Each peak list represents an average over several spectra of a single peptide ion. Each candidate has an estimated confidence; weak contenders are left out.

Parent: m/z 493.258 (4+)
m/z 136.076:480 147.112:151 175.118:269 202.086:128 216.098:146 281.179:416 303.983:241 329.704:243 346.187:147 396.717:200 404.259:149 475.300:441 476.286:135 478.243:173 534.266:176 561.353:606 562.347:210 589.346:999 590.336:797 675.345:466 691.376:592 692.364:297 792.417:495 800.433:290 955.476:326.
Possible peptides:
- LVRGYPNSQYTTDATKR (firm)
Chemical formula: C85H136N26O28; Calculated monoisotopic mass: 1969.0017 Da; Matched intensity: 74%; From protein: Outer membrane protein assembly factor BamD (bamD, P0AC02); Species: Escherichia coli; Order not shown by the fragments: L1-Y5, P6-N7, S8-Q9, T15-K16
Assignments:
136.08  imm Y
175.12  y1
216.10  int(SQ)
346.19  y6²⁺
396.72  y7²⁺
404.26  y3
475.30  y4
478.24  y8²⁺
561.35  a5
562.35  a5 iso1
589.35  b5
590.34  y5
691.38  y6
792.42  y7
800.43  b7
955.48  y8

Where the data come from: Sample: Escherichia coli. The spectra were recorded with HCD fragmentation.